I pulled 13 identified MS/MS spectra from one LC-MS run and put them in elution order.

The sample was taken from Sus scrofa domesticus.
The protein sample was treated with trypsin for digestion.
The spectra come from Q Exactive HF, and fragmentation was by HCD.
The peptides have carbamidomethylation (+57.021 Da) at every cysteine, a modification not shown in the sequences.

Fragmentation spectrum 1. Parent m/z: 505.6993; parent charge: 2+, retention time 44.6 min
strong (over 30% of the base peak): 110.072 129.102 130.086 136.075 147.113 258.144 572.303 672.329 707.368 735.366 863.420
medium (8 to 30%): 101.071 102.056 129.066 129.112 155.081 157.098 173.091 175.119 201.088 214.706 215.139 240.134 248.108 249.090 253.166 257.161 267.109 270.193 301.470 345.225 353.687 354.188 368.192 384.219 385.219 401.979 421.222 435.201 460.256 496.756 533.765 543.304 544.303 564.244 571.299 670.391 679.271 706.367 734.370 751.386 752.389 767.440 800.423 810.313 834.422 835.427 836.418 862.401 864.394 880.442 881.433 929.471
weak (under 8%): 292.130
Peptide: AEMDEMER, good
Modifications: none
Intensity explained: 12%
Measured neutral mass: 1009.384 Da
Peaks accounted for:
102.056,imm. E
129.112,imm. R
173.091,a2+
175.119,y1+
201.088,b2+
435.201,y3+
564.244,y4+
679.271,y5+
810.313,y6+

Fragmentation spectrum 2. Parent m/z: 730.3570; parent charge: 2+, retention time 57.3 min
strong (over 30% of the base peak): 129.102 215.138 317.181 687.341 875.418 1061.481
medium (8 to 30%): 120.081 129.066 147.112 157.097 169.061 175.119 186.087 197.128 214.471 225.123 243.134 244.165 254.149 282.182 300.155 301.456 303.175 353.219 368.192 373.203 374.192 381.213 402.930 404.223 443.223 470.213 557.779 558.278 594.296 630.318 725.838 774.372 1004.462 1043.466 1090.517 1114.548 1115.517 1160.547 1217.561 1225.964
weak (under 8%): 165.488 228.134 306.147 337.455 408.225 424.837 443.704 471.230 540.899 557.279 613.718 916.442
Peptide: ELGVGETSGPETQR, firm
Modifications: none
Intensity explained: 53%
Measured neutral mass: 1458.699 Da
Peaks accounted for:
129.102,int. GV-CO
157.097,int. GV
175.119,y1+
215.138,a2+
225.123,b2-H2O+
243.134,b2+
300.155,b3+
303.175,y2+
381.213,b4-H2O+
404.223,y3+
630.318,y5+
687.341,y6+
774.372,y7+
875.418,y8+
1004.462,y9+
1043.466,y10-H2O+
1061.481,y10+
1160.547,y11+
1217.561,y12+

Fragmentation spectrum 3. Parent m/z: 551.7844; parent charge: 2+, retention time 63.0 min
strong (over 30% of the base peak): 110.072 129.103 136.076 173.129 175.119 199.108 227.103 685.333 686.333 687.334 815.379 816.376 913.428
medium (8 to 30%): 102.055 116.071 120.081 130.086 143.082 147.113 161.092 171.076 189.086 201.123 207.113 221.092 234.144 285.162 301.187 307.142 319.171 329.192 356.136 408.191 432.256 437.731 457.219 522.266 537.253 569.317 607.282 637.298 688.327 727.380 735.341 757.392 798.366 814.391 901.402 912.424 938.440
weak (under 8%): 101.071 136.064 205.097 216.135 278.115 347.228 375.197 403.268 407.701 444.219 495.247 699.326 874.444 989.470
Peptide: IDFGTHISGR, firm
Modifications: none
Intensity explained: 16%
From protein: Methionine aminopeptidase 2 (METAP2, I3LSP1)
Measured neutral mass: 1101.554 Da
Peaks accounted for:
110.072,imm. H
120.081,imm. F
175.119,y1+
201.123,a2+
285.162,y5++
319.171,y3+
432.256,y4+
437.731,y8++
495.247,y9++
569.317,y5+
727.380,y7+
874.444,y8+
989.470,y9+

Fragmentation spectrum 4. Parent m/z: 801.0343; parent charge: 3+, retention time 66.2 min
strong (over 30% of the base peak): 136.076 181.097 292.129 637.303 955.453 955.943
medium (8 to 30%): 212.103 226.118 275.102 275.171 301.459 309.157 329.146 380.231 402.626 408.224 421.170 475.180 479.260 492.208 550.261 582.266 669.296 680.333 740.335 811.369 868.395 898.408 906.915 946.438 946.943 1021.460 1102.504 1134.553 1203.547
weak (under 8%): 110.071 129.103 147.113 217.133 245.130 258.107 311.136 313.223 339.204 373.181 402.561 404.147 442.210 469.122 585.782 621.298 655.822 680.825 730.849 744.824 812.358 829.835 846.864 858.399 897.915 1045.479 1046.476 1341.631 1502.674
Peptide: YQEAPPNVANNTGPHAASCFGAK, firm
Modifications: only the fixed ones
Intensity explained: 61%
Measured neutral mass: 2400.081 Da
Peaks accounted for:
110.071,imm. H
129.103,y1-H2O+
136.076,imm. Y
147.113,y1+
212.103,int. PN
258.107,int. QE
275.102,b2-NH3+
275.171,y3+
292.129,b2+
309.157,int. PPN
311.136,int. QEA-H2O
329.146,int. QEA
404.147,b3-NH3+
408.224,int. PPNV
421.170,b3+
475.180,b4-NH3+
479.260,int. PPNVA
492.208,b4+
582.266,y5+
669.296,y6+
740.335,y7+
811.369,y8+
858.399,y17++
897.915,y18-H2O++
898.408,y18-NH3++
906.915,y18++
946.438,y19-H2O++
946.943,y19-NH3++
955.453,y19++
1045.479,y10+
1046.476,y21-H2O++
1102.504,y11+
1203.547,y12+
1502.674,y15+

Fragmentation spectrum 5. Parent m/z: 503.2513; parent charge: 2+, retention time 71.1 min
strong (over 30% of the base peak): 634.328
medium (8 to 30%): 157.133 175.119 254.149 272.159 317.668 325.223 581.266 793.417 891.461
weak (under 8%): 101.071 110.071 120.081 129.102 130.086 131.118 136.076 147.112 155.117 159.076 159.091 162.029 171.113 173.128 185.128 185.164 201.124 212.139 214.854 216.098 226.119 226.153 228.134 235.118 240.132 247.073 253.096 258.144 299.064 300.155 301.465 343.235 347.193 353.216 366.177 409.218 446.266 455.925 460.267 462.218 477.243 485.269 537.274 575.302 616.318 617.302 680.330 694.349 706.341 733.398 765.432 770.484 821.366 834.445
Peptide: ALDMIDAEK, firm
Modifications: none
Intensity explained: 18%
Measured neutral mass: 1004.488 Da
Peaks accounted for:
129.102,y1-H2O+
130.086,y1-NH3+
147.112,y1+
157.133,a2+
185.128,b2+
258.144,y2-H2O+
272.159,a3+
300.155,b3+
347.193,y3+
462.218,y4+
575.302,y5+
706.341,y6+
821.366,y7+
Probably mixed in: LGTVPQFSR [z=2] - b2+ 171.113, y1+ 175.119, y3+ 409.218, y4+ 537.274, y5+ 634.328, y6+ 733.398, y7+ 834.445, y8+ 891.461

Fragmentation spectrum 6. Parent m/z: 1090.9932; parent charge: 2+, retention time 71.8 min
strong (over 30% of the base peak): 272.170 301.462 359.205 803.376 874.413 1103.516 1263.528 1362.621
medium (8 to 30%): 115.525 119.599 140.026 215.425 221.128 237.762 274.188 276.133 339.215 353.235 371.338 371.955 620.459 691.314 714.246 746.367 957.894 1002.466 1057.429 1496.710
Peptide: TFQDAQQVCTQAGGQMASPR, good
Modifications: only the fixed ones
Intensity explained: 60%
Measured neutral mass: 2179.972 Da
Peaks accounted for:
221.128,a2+
272.170,y2+
276.133,int. FQ
359.205,y3+
691.314,b6+
746.367,y7+
803.376,y8+
874.413,y9+
1002.466,y10+
1103.516,y11+
1263.528,y12+
1362.621,y13+

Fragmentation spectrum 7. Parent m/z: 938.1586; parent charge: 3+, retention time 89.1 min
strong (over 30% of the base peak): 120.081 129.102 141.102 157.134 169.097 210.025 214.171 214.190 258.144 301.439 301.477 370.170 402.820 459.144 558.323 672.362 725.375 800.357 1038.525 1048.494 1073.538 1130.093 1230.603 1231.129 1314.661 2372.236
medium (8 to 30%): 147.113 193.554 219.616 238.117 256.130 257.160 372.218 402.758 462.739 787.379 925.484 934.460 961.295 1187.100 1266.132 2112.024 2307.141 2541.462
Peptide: LAPASNLASQRPVSSTAINFDNPSVQK, good
Modifications: none
Intensity explained: 55%
From protein: Nuclear receptor coactivator 5 (NCOA5, F1SC53)
Measured neutral mass: 2811.454 Da
Peaks accounted for:
120.081,imm. F
129.102,y1-H2O+
141.102,int. AP-CO
147.113,y1+
157.134,a2+
169.097,int. AP
257.160,y2-H2O+
258.144,y2-NH3+
370.170,int. PASN
558.323,y5+
672.362,y6+
787.379,y7+
934.460,y8+
1048.494,y9+
1073.538,y20++
1130.093,y21++
1187.100,y22++
1230.603,y23++
1266.132,y24++
1314.661,y25++

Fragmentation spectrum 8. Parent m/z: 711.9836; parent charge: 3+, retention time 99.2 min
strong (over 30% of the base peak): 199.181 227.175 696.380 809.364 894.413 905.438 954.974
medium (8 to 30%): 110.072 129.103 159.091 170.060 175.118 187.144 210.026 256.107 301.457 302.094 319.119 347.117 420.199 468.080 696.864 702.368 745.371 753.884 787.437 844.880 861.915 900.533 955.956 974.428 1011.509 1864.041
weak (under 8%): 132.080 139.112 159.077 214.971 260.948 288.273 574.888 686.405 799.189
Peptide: WCVAPERPWTCVGDMNR, good
Modifications: only the fixed ones
Intensity explained: 23%
From protein: Deoxyribonuclease-2-alpha (DNASE2, O62855)
Measured neutral mass: 2132.929 Da
Peaks accounted for:
159.091,imm. W
175.118,y1+
319.119,a2+
347.117,b2+
420.199,y3+
809.364,y13++
844.880,y14++
894.413,y15++
974.428,y16++

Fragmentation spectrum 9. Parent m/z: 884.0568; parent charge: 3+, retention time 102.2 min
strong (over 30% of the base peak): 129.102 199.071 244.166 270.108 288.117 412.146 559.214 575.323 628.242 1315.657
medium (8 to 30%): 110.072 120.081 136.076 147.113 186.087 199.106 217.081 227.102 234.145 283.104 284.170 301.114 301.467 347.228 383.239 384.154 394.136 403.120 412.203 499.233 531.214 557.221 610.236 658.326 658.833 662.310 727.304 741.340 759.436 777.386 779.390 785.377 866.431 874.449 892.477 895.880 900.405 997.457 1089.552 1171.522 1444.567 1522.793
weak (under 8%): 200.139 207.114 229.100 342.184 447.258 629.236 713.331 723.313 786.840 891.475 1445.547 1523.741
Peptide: (pyro)-QDGQFSVLFAKCDSSPDSAEDVHK, good
Modifications: cyclisation to pyroglutamate on the N-terminus
Intensity explained: 45%
Measured neutral mass: 2649.149 Da
Peaks accounted for:
110.072,imm. H
120.081,imm. F
129.102,y1-H2O+
147.113,y1+
199.071,a2+
270.108,int. SAE-H2O
284.170,y2+
288.117,int. SAE
301.114,int. DGQ
383.239,y3+
384.154,a4+
394.136,b4-H2O+
412.146,b4+
447.258,int. FSVL
499.233,y9++
559.214,b5+
727.304,b7-H2O+
785.377,y7+
900.405,y8+
997.457,y9+
1171.522,y11+

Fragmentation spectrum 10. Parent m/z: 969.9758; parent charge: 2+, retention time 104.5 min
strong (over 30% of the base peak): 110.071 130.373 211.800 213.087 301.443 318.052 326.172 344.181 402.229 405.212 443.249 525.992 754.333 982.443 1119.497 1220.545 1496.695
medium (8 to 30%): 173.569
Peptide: ETLVYLTHLDYADTER, good
Modifications: none
Intensity explained: 68%
From protein: Exportin-1 (XPO1, A0A218PI30)
Measured neutral mass: 1937.937 Da
Peaks accounted for:
110.071,imm. H
213.087,b2-H2O+
326.172,b3-H2O+
344.181,b3+
405.212,y3+
443.249,b4+
754.333,y6+
982.443,y8+
1119.497,y9+
1220.545,y10+
1496.695,y12+

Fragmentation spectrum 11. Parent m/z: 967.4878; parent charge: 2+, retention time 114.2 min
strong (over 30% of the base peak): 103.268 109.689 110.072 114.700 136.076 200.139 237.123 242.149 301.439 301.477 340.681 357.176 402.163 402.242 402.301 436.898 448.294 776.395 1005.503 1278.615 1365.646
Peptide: LQDLVSCITQGTDAAVSR, good
Modifications: only the fixed ones
Intensity explained: 40%
Measured neutral mass: 1932.961 Da
Peaks accounted for:
242.149,b2+
357.176,b3+
402.163,int. QGTD
776.395,y8+
1005.503,y10+
1278.615,y12+
1365.646,y13+

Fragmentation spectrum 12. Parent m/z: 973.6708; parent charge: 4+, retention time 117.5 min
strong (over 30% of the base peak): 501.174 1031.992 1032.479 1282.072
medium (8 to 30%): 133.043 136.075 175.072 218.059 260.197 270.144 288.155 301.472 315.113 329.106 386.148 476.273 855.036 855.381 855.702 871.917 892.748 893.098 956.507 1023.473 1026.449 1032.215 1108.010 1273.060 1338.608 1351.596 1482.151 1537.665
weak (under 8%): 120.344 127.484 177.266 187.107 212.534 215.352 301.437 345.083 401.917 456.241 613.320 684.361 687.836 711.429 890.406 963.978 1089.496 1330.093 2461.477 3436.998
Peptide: DSCGCYSVSSILPGCADPWNKGETFSCTAAHSELK, good
Modifications: only the fixed ones
Intensity explained: 65%
Measured neutral mass: 3890.654 Da
Peaks accounted for:
133.043,imm. C(cam)
136.075,imm. Y
175.072,a2+
187.107,int. SV
218.059,int. CG
260.197,y2+
270.144,int. SSI-H2O
288.155,int. SSI
315.113,int. PGC
345.083,b3-H2O+
386.148,int. PGCA
476.273,y4+
501.174,int. PGCAD
613.320,y5+
684.361,y6+
855.036,y23+++
890.406,y16++
892.748,y24+++
1023.473,y18-NH3++
1031.992,y18++
1089.496,y19++
1273.060,y23-H2O++
1282.072,y23++
1330.093,y24-NH3++
1338.608,y24++
1537.665,y14+

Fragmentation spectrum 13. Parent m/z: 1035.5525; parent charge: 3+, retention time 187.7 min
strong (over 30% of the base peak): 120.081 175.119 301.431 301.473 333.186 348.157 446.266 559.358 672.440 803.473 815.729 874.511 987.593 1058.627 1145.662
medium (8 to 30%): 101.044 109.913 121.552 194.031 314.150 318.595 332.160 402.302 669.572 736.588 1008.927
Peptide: ALNESNPAGNIFISPFSISSALAMILLGTR, good
Modifications: none
Intensity explained: 59%
Measured neutral mass: 3103.636 Da
Peaks accounted for:
120.081,imm. F
175.119,y1+
314.150,int. SPF-H2O
332.160,int. SPF
333.186,y3+
446.266,y4+
559.358,y5+
672.440,y6+
803.473,y7+
874.511,y8+
987.593,y9+
1058.627,y10+
1145.662,y11+